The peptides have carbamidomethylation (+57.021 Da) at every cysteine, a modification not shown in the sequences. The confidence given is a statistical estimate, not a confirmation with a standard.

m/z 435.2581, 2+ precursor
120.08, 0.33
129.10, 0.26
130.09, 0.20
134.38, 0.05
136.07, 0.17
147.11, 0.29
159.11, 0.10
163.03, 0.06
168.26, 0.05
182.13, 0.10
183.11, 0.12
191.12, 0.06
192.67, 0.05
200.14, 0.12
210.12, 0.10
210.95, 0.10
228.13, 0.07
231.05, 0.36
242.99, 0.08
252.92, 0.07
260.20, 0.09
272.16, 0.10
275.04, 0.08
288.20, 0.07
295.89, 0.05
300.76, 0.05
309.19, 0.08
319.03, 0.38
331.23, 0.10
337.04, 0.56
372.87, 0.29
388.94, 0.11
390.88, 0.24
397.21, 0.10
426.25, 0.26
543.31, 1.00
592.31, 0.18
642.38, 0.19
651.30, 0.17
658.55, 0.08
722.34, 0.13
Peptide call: QVVPDAIK
Probability correct: 0.50
Next best: QVVPDALK 0.50
Observed mass: 868.502 Da
Fragment ions (best match):
mz,ion
543.31,y5
147.11,y1
129.10,y1-H2O
426.25,precursor-H2O(2+)
130.09,y1-NH3
642.38,y6
592.31,b6-H2O
200.14,a2
331.23,y3
272.16,y5(2+)
397.21,int PDAI
210.12,b2-H2O
260.20,y2
309.19,b3-H2O
228.13,b2

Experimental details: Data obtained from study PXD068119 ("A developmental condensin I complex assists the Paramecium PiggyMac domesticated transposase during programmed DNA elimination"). This sample is of Paramecium tetraurelia origin. Proteins were digested with trypsin. For these measurements the instrument was timsTOF Pro 2.